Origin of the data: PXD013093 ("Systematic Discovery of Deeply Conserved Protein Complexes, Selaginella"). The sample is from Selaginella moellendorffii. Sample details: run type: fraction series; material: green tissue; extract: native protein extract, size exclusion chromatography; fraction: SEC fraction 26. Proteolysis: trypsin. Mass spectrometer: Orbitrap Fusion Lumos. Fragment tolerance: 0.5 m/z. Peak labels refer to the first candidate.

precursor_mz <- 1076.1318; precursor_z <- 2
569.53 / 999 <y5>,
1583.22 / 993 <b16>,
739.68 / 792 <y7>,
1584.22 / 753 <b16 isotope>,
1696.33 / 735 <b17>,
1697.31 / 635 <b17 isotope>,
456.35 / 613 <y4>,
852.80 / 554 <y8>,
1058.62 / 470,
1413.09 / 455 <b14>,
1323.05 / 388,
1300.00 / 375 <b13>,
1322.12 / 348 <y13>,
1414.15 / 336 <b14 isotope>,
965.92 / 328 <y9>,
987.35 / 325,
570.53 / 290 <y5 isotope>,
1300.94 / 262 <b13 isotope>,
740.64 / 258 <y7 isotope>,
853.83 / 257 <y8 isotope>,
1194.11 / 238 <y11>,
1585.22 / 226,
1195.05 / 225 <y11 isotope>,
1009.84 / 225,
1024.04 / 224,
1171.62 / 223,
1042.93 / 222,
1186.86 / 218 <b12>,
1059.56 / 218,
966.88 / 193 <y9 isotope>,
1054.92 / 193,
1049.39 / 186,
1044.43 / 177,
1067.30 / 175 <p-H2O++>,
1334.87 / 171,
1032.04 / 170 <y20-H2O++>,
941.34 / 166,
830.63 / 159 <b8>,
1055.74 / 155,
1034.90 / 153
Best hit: AVIFVDNAGADIILGIIPLAR [highly likely]
Molecular formula: C100H167N25O27
Mass error: +1.3 ppm
Share of listed intensity explained: 74%
Neutral mass: 2150.249 Da
Residues whose order the peaks leave open: A1-A8, G9-A10, D11-I12, G15-I16, P18-R21